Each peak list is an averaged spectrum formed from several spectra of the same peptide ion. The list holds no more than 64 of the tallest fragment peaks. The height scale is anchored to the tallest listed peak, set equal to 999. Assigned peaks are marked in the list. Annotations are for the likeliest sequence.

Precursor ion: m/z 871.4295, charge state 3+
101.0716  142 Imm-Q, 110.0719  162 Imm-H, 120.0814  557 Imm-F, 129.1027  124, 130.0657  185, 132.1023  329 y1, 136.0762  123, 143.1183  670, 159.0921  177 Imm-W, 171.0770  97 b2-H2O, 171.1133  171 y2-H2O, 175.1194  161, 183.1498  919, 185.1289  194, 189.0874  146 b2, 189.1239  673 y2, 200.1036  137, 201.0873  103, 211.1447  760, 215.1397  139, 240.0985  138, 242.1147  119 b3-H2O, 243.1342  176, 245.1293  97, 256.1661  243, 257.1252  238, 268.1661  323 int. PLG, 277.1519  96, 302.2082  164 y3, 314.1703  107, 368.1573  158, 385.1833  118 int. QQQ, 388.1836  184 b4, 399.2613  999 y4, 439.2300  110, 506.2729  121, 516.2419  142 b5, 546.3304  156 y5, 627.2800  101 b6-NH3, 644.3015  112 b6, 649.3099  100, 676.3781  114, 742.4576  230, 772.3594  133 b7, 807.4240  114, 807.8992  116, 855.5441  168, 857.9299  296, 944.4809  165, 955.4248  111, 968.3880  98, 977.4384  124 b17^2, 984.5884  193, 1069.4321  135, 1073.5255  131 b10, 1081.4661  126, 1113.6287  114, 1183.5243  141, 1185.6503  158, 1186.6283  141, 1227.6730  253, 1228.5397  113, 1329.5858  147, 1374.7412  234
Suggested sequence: TSAQQQQLTSWQEQGHDIFPLGI
Certainty: 99%
Mods: none | Calculated mass: 2611.2667 Da | Share of listed intensity explained: 39% | Protein: HTH-type transcriptional regulator MlrA (mlrA, P33358) | Position in protein: 221-243 | Order not shown by the fragments: T1-S2, A3-Q4, L8-S10, W11-D17

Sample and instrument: Sample origin: Escherichia coli. The fragments were produced by HCD.